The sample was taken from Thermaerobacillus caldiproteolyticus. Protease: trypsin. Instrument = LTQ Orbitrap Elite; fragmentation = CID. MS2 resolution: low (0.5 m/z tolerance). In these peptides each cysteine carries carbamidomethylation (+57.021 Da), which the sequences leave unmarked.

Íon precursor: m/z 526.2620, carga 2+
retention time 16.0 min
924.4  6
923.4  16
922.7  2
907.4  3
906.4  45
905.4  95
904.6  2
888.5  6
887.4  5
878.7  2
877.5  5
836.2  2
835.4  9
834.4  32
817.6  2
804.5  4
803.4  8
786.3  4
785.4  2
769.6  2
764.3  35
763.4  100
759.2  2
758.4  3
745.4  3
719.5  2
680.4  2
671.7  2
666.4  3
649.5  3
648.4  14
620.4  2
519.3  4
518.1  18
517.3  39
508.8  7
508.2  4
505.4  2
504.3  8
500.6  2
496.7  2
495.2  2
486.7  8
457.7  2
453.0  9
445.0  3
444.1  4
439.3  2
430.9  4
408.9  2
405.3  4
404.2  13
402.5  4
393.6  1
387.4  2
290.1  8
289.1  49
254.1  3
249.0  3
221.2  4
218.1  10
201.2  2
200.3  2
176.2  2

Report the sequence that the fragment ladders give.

The 2+ precursor at m/z 526.2620 corresponds to a neutral mass of 1050.509 Da.

Starting from water plus a proton (19.018), the y series reads from the C-terminus:
y2 218.1: +199.1 = a mass that would fit A + K/Q
y3 289.1: +71.0 = A
y4 404.2: +115.1 = D
y? 803.4: +399.2 = a gap of unknown composition
y? 904.6: +101.2 = T
Beyond the last y ion, up to the whole peptide (MH+): 146.9 = F

Here is the b series, read from the N-terminus and starting from a proton (1.007):
b2 249.0: +248.0 = a mass that would fit F + T, or M(+15.99) + T
b4 519.3: +270.3 = a mass that would fit N + R
b5 648.4: +129.1 = E
b6 763.4: +115.0 = D
b7 834.4: +71.0 = A
b8 905.4: +71.0 = A
Last b ion to whole peptide (MH+, less water): 128.1 = K/Q

Together the steps give FT[270.3]EDAA(K/Q), with each open stretch written as its mass.

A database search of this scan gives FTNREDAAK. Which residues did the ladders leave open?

270.3: NR, 270.144 by calculation
Calculated mass 1050.509 Da; observed 1050.509 Da.

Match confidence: confident, 99%
Fragment assignments: y2 +AK (218.1); y3 +A (289.1); y4 +D (404.2); y7 +NRE (803.4); y8 +T (904.6); b2 +FT (249.0); b4 +NR (519.3); b5 +E (648.4); b6 +D (763.4); b7 +A (834.4); b8 +A (905.4); y7-H2O (785.4); y7-NH3 (786.3); b6-H2O (745.4); a2 (221.2); y8²⁺ or b8²⁺ (453.0); precursor-H2O²⁺ (517.3); precursor-NH3²⁺ (518.1); y4 isotope (405.3); b5 isotope (649.5); b6 isotope (764.3); y7 isotope (804.5); b7 isotope (835.4); b8 isotope (906.4)